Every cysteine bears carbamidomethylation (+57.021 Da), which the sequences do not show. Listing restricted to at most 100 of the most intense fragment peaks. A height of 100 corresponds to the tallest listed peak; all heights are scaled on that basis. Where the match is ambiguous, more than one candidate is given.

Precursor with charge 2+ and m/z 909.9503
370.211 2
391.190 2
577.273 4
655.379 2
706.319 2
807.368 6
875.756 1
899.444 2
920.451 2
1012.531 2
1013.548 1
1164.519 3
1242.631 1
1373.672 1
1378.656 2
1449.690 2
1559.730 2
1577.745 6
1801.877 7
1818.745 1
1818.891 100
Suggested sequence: LQQAK(+86.04)DEITEWESR
Confidence: 90%
Calculated monoisotopic mass: 1817.8796 Da | Error: +3.6 ppm | Explained intensity: 92% | Backbone bonds with an ion: 9 of 13 | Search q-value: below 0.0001 | Protein: Sorting nexin-1 (Snx1, Q9WV80) | Position in protein: 446-459 | Neutral mass: 1817.886 Da | Order not fixed by the main ion series: L1-Q2, D6-E7, E12-R14
Identified fragments: {"b3": 370.211, "y3": 391.190, "y4": 577.273, "b5": 655.379, "y5": 706.319, "y6": 807.368, "b7": 899.444, "y7": 920.451, "b8": 1012.531, "y9": 1164.519, "b10": 1242.631, "y10": 1378.656, "y11": 1449.690, "y12-H2O": 1559.730, "y12": 1577.745, "precursor": 1818.891}

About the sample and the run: Taxon: Mus musculus. Conditions of this sample: material: kidney. Digestion of the proteins employed trypsin. Measured on timsTOF Pro. Processing: isotope clusters collapsed and converted to charge 1; other peaks left as measured.